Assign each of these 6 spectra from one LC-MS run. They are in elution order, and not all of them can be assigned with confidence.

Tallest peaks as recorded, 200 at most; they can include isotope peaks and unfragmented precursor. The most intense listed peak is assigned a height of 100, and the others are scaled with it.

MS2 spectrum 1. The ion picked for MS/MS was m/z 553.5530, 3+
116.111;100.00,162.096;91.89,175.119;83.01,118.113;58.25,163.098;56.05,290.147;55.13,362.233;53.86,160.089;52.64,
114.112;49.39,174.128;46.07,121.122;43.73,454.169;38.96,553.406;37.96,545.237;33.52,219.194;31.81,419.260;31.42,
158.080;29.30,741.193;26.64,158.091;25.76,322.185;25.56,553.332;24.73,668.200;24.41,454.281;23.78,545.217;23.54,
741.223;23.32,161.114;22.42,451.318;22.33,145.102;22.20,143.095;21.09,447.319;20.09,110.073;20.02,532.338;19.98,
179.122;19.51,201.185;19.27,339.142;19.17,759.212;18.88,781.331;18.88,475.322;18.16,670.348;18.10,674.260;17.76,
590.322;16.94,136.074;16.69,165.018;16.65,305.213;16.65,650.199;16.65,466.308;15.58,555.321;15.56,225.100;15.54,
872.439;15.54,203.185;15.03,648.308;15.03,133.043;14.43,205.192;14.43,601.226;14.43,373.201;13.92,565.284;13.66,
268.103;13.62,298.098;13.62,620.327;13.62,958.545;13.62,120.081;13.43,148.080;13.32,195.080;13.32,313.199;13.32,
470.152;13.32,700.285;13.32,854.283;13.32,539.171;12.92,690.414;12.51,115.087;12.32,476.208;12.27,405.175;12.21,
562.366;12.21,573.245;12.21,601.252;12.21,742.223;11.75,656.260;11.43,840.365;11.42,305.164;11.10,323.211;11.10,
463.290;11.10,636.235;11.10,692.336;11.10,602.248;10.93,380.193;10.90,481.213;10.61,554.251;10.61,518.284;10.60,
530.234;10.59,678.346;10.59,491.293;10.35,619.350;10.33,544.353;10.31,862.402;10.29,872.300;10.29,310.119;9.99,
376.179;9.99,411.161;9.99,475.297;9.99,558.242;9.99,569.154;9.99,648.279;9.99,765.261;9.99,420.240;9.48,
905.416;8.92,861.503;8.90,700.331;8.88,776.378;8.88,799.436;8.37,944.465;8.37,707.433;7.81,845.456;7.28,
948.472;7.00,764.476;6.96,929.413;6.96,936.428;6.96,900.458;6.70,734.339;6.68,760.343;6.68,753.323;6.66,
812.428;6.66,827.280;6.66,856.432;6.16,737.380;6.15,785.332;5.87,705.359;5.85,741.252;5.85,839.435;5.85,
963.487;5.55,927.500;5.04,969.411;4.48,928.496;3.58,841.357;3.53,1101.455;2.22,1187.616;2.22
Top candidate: unidentified

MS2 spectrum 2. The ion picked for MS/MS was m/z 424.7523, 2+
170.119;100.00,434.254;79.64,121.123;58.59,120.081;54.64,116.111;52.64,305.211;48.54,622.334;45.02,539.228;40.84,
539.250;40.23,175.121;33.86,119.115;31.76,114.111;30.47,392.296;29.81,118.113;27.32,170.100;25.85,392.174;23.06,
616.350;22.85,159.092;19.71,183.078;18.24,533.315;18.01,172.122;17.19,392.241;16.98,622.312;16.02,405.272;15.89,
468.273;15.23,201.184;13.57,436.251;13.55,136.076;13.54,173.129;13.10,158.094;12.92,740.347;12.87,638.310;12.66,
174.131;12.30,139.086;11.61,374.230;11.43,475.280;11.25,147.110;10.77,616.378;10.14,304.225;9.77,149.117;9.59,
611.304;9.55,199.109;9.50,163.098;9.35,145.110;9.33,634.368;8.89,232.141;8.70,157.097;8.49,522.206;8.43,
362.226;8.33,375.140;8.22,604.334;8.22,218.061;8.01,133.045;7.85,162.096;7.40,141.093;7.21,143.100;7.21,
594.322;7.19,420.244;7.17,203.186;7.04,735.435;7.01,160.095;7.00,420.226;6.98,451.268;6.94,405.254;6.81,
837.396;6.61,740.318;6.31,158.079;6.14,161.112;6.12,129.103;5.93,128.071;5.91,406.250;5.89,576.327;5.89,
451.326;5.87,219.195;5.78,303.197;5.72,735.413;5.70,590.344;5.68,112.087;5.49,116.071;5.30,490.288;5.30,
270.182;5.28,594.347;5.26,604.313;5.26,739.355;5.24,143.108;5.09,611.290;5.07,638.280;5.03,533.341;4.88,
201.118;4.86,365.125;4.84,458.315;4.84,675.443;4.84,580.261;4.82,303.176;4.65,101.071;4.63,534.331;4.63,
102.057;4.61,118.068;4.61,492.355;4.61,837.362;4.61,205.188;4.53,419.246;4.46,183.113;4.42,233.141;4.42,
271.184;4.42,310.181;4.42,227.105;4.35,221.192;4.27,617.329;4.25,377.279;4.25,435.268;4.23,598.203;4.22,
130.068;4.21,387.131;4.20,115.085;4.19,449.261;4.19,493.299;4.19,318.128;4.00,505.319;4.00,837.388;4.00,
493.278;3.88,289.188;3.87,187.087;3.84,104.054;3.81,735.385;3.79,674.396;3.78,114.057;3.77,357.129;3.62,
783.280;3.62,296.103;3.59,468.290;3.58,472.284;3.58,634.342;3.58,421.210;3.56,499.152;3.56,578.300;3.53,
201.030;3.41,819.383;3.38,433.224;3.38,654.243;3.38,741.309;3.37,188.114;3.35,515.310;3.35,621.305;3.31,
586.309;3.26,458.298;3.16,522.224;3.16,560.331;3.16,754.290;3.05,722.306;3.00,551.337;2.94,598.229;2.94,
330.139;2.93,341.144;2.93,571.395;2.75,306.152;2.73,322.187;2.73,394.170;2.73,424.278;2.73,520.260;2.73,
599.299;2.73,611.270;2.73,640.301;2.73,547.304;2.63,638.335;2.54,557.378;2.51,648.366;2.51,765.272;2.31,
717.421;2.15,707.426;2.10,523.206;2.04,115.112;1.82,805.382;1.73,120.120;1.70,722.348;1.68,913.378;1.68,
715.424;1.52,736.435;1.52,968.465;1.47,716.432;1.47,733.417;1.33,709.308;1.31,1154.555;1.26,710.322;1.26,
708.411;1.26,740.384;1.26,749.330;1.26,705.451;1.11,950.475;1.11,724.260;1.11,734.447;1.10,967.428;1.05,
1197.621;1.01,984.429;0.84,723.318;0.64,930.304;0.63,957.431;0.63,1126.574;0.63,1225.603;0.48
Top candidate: unassigned

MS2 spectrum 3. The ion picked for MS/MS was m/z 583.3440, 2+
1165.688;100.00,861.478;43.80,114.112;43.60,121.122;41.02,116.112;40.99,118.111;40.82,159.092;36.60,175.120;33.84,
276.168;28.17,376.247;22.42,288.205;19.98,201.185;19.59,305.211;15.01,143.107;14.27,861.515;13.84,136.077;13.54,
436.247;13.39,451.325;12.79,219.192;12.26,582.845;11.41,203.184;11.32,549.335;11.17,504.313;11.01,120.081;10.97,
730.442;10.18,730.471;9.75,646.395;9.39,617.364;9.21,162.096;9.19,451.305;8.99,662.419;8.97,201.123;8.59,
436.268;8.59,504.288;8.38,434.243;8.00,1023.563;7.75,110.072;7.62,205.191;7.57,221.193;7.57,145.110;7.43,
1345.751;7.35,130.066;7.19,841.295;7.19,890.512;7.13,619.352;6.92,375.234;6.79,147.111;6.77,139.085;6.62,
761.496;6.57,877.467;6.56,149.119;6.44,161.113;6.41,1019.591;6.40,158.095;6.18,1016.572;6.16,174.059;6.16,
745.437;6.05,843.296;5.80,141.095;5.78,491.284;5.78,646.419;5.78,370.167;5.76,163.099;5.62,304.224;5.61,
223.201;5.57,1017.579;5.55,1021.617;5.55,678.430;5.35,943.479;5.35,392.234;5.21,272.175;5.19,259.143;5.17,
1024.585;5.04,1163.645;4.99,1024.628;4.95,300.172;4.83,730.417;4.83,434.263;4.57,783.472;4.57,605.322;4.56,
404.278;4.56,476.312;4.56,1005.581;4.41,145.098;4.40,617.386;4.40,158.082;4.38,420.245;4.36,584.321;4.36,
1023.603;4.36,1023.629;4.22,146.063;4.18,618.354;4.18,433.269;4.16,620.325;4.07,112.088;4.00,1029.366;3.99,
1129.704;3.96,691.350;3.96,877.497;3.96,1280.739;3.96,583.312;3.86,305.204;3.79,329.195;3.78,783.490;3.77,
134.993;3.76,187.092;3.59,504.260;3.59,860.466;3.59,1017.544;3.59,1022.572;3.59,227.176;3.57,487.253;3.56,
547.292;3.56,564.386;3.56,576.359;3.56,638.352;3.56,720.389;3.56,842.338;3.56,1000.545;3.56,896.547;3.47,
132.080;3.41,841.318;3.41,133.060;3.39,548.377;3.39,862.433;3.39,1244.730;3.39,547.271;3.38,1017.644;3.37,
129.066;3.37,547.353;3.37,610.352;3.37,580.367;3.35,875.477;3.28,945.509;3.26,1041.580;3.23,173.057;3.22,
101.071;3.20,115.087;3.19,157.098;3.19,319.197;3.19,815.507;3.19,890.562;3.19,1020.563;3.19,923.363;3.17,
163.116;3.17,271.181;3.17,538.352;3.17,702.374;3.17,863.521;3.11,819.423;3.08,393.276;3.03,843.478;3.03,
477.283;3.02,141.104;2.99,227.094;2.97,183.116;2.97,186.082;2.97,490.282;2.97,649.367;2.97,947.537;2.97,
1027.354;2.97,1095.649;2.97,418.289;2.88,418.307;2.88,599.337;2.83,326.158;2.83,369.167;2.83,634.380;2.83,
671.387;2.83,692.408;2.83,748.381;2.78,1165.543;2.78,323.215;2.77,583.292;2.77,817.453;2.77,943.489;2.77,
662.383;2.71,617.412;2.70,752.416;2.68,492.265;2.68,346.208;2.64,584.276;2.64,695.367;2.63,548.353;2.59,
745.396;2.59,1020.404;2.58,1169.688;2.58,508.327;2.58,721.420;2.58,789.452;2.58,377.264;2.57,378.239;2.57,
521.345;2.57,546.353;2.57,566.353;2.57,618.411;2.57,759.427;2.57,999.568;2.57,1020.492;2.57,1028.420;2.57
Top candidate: [iTRAQ8plex]-MLLVETR (75%)
Interpreted peaks:
  112.088 imm. R-NH3
  114.112 reporter
  116.112 reporter
  118.111 reporter
  121.122 reporter
  158.095 y1-NH3
  175.120 y1
  259.143 y2-NH3
  276.168 y2
  305.211 whole tag
  436.247 b1
  487.253 y4-NH3
  504.288 y4
  521.345 a2
  549.335 b2
  617.364 y5
  662.419 b3
  730.442 y6
  761.496 b4
  1165.688 p

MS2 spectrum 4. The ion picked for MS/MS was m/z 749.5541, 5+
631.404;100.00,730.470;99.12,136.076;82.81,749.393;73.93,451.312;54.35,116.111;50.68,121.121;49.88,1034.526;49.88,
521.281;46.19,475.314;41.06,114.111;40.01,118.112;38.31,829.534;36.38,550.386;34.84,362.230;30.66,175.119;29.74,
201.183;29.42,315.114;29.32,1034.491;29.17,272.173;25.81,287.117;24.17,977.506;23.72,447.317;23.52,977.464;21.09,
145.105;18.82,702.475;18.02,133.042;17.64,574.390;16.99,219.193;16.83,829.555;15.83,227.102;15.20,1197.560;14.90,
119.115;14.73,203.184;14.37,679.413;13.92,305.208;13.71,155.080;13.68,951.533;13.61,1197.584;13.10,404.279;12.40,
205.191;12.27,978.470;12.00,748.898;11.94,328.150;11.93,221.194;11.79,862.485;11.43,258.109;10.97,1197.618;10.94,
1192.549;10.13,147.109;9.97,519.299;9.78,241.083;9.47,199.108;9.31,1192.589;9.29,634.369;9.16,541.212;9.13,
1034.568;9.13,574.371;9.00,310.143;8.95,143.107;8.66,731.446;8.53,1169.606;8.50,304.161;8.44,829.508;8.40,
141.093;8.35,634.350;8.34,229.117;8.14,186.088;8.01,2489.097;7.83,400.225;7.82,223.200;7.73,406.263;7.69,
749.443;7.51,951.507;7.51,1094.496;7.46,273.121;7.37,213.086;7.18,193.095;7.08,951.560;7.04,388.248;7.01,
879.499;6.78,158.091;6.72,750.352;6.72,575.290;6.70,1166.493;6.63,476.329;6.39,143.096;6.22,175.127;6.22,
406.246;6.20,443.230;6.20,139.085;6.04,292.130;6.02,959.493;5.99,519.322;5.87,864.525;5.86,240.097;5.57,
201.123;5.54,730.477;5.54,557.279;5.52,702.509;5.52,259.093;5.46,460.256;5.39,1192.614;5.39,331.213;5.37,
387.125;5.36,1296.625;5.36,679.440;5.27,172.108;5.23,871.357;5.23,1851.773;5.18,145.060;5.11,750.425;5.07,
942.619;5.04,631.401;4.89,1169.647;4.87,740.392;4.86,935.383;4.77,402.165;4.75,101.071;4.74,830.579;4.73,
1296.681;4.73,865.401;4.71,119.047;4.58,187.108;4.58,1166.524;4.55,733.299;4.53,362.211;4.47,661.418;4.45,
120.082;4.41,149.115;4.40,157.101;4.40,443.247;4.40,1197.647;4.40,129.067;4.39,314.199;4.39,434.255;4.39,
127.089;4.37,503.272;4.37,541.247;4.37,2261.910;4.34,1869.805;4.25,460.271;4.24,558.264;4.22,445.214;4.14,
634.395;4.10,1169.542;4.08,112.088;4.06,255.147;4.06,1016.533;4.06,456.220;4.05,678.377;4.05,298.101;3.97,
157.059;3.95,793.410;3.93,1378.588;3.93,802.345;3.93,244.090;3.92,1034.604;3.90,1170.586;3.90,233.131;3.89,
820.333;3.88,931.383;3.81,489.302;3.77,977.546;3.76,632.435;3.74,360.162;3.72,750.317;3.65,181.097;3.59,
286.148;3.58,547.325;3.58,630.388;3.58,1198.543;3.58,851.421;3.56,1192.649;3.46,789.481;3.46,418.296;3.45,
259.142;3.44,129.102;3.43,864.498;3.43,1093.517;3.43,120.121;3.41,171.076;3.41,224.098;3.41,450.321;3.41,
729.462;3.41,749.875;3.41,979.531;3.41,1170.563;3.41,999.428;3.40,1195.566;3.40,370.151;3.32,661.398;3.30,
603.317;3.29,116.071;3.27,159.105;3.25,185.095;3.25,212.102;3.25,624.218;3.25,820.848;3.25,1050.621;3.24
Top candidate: unknown

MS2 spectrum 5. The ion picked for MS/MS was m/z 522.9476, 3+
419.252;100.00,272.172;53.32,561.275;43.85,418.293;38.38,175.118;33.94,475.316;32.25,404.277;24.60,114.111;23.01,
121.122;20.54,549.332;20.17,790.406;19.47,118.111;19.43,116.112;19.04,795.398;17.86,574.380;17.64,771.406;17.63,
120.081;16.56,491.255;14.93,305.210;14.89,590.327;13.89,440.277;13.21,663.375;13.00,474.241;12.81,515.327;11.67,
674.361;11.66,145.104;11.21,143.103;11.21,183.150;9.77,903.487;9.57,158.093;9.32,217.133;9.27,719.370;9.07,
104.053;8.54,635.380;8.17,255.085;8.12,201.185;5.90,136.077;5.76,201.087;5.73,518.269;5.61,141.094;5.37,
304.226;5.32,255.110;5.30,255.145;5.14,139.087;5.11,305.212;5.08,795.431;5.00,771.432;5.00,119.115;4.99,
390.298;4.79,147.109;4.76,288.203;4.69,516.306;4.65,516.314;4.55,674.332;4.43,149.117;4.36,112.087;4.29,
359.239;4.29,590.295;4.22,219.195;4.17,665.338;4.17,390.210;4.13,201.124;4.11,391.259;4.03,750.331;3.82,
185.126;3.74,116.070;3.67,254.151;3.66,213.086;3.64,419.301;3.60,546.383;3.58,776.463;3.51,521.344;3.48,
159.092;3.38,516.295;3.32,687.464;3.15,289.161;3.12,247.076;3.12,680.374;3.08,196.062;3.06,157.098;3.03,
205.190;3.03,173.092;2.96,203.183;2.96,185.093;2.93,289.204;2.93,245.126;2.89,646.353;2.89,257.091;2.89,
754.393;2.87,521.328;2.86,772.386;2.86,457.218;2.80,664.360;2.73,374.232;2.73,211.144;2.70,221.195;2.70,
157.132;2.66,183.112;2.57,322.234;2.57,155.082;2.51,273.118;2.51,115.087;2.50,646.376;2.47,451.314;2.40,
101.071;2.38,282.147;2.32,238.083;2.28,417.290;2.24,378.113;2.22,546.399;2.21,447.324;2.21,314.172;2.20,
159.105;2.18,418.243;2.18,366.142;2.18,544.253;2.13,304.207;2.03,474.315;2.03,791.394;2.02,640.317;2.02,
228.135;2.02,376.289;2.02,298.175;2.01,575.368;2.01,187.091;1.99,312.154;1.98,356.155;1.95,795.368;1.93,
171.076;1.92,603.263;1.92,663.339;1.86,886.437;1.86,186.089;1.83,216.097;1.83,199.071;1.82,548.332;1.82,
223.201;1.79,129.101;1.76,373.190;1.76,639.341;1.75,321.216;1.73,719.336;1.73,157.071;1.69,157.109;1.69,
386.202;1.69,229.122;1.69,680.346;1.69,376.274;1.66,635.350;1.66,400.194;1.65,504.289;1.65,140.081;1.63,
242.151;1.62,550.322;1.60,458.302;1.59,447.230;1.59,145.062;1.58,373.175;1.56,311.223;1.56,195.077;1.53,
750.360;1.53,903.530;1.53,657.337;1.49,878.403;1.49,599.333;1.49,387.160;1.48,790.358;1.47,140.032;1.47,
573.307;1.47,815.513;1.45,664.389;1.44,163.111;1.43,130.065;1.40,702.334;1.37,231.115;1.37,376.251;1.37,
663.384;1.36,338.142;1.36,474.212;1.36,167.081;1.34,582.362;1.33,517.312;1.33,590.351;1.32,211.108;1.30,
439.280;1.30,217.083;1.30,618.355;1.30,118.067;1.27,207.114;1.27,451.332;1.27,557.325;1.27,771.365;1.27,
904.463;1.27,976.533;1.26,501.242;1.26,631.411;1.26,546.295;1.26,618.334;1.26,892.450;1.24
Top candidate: no confident match

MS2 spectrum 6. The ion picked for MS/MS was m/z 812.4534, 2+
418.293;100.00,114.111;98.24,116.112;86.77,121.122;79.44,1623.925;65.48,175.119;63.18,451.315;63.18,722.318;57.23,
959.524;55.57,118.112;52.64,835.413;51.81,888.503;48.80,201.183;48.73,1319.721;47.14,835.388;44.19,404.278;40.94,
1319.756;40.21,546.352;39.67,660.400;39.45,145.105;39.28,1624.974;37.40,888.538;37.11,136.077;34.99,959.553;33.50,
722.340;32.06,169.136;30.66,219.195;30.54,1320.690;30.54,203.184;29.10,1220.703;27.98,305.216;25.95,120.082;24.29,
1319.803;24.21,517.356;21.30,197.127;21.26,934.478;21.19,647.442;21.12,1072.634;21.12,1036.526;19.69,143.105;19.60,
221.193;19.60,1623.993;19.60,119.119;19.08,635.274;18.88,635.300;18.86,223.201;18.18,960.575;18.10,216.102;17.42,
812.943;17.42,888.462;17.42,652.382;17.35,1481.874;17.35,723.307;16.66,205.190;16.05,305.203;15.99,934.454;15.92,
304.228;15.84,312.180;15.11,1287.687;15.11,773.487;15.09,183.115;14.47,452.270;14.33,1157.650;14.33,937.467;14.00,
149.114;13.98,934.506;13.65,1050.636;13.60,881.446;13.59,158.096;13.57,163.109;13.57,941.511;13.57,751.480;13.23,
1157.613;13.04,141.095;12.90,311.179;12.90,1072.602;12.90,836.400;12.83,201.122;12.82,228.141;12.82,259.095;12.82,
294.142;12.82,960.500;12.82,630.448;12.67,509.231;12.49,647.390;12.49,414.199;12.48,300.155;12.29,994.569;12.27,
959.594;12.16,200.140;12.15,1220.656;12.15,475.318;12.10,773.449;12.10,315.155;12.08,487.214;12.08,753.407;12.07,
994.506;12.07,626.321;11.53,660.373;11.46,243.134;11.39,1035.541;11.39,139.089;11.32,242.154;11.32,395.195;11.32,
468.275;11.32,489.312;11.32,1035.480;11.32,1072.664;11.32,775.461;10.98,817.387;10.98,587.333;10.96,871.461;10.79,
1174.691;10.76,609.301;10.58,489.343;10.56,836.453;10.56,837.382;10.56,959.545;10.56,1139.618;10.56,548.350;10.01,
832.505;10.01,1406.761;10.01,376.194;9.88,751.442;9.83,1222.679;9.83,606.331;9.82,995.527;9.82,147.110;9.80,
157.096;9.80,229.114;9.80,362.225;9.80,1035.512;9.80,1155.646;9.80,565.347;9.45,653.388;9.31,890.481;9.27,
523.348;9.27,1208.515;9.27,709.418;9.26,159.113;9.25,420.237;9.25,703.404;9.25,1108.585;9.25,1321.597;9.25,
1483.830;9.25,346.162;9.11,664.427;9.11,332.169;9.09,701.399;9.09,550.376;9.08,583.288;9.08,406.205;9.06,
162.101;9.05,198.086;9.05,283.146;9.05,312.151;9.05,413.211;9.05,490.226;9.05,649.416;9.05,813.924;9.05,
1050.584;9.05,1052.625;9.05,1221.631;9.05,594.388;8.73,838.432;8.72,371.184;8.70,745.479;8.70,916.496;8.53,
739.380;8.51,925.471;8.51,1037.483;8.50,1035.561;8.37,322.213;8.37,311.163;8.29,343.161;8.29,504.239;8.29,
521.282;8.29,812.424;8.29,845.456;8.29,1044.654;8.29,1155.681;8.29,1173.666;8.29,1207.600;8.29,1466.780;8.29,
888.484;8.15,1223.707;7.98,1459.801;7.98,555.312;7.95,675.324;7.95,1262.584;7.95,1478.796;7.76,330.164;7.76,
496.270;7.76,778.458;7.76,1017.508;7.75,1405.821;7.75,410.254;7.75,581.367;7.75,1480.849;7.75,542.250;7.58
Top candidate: no confident match

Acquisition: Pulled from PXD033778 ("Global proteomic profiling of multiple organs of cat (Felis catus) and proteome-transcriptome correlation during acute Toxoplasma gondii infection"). The sample was obtained from Felis catus. Proteolysis was carried out with trypsin. Mass spectrometer: TripleTOF 5600.